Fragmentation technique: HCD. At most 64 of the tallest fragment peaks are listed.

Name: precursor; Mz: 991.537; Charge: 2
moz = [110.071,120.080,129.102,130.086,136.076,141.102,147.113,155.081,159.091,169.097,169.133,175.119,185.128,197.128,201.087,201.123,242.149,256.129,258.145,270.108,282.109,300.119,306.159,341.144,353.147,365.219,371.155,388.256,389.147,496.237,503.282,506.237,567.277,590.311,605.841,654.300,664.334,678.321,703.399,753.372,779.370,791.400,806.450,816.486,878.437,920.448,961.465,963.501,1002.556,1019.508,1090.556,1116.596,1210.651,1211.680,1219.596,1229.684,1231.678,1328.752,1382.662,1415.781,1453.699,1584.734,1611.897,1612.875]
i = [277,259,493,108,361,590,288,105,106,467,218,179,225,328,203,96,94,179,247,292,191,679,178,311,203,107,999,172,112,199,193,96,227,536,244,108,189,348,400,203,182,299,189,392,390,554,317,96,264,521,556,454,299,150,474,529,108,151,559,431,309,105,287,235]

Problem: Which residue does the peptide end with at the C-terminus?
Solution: Lysine [K].

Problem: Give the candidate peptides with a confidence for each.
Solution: APSDPVSVLNWLLSDLQK (prob. 0.99)

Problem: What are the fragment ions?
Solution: y1 (147.113) | y3 (388.256) | y4 (503.282) | y5 (590.311) | y6 (703.399) | y7 (816.486) | y8 (1002.556) | y9 (1116.596) | y10 (1229.684) | y11 (1328.752) | y12 (1415.781) | y14 (1611.897) | y14(2+) (806.450) | b2 (169.097) | b3 (256.129) | b4 (371.155) | b6 (567.277) | b7 (654.300) | b8 (753.372) | y1-H2O (129.102) | y1-NH3 (130.086) | y2-NH3 (258.145) | y10-H2O (1211.680) | b4-H2O (353.147) | a2 (141.102) | int. PV-CO (169.133) | int. PV (197.128) | int. LS (201.123) | int. LQ (242.149) | int. PSD-H2O (282.109) | int. PSD (300.119) | int. PSDPV (496.237) | Imm-W (159.091)

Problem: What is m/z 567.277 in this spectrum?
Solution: m/z 567.277 represents b6, namely the first 6 residues (APSDPV), charge 1+.

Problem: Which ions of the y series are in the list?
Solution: y1, y3, y4, y5, y6, y7, y8, y9, y10, y11, y12 and y14.